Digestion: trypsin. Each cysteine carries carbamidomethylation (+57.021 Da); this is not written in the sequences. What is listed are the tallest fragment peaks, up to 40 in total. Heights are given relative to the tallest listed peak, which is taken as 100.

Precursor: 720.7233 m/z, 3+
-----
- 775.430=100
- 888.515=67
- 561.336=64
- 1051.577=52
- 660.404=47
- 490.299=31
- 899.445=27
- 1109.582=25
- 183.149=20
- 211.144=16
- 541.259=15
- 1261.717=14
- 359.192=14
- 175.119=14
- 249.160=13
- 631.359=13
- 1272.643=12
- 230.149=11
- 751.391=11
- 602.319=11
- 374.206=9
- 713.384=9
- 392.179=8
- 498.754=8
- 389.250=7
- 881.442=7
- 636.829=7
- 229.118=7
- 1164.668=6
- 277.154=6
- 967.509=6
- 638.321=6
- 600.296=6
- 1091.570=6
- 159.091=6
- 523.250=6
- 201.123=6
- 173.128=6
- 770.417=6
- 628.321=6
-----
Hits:
* TKEPGSLGEPLYLDVATTLR [firm, 99%]
Mods: none
Mass error: +0.3 ppm
Share of listed intensity explained: 94%
Cleavages seen: 14 of 19
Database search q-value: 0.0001
Residues whose order the peaks leave open: T1-K2, P4-S6, G8-E9, T18-L19
Identified fragments: int(SL-CO) (173.128); y_1 (175.119); int(PL-CO) (183.149); int(SL) (201.123); int(PL) (211.144); int(LD) (229.118); b_2 (230.149); int(LY-CO) (249.160); int(LY) (277.154); b_3 (359.192); int(PLY) (374.206); y_3 (389.250); int(YLD) (392.179); y_4 (490.299); b_10++ (498.754); int(PGSLGE) (541.259); y_5 (561.336); b_6 (600.296); int(PLYLD) (602.319); b_12-NH3++ (628.321); y_11++ (631.359); b_12++ (636.829); y_6 (660.404); b_7 (713.384); y_7 (775.430); b_9-H2O (881.442); y_8 (888.515); b_9 (899.445); y_9 (1051.577); b_11-H2O (1091.570); b_11 (1109.582); y_10 (1164.668); y_11 (1261.717); b_12 (1272.643)